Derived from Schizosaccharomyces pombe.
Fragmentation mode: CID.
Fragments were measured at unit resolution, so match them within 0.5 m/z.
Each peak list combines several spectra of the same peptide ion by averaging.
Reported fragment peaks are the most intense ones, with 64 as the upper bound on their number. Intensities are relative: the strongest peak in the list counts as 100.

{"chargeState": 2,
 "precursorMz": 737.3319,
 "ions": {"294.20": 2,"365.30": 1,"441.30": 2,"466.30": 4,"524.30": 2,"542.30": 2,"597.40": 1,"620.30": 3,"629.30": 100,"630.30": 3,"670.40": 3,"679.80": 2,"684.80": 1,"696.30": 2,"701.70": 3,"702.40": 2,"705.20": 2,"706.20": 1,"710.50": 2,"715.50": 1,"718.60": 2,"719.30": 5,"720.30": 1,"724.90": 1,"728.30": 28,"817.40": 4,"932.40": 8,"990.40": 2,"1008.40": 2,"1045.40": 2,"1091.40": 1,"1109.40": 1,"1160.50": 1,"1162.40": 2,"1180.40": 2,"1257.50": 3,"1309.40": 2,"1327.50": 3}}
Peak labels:
294.20: y2
365.30: y3
466.30: y4
670.40: y6
817.40: y7
932.40: y8
1045.40: y9
1257.50: y11
629.30: y11++
679.80: y12++
1008.40: b9
1109.40: b10
1180.40: b11
1327.50: b12
620.30: y11-H2O++
524.30: b5-H2O
990.40: b9-H2O
1091.40: b10-H2O
1309.40: b12-H2O
728.30: parent-H2O++
Shortlist:
- DTPDLDM(ox)GFTAFK (99%)
Mods: oxidation on M7 | Chemical formula: C65H96N14O23S | Backbone bonds with an ion: 10 of 12 | From protein: ATP-dependent 6-phosphofructokinase (pfk1, O42938) | Location: 656-668